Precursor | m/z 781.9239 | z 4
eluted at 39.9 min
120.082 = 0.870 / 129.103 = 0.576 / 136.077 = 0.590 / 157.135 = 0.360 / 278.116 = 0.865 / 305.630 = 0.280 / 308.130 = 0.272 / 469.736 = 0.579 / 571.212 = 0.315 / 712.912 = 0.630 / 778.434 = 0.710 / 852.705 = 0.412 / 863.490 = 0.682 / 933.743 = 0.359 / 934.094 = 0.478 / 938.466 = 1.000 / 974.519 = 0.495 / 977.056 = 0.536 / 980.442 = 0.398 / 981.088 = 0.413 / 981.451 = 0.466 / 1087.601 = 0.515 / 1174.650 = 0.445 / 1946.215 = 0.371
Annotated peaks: 938.47 = y8, 469.74 = y8^2+, 712.91 = b13^2+, 778.43 = b14^2+ +M, 863.49 = b16^2+ +IG, 977.06 = b19^2+ +IGG, 129.10 = y1-H2O, 120.08 = Imm-F
ID: KVQITAQEKGDLIMIGIGGFSPLEGFM[Oxidation]TK (60%)

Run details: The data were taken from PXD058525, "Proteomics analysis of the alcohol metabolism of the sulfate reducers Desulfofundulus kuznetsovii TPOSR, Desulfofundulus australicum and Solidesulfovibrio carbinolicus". Sample details: material: cells; genotype: wild type; treatment: electron donor: ethanol; dose: 20 mM; medium: sulfate basal medium with cobalt and vitamin B12; time: mid-exponential phase. The proteins were cleaved with trypsin. Spectra were acquired by HCD fragmentation; the instrument was Orbitrap Exploris 480.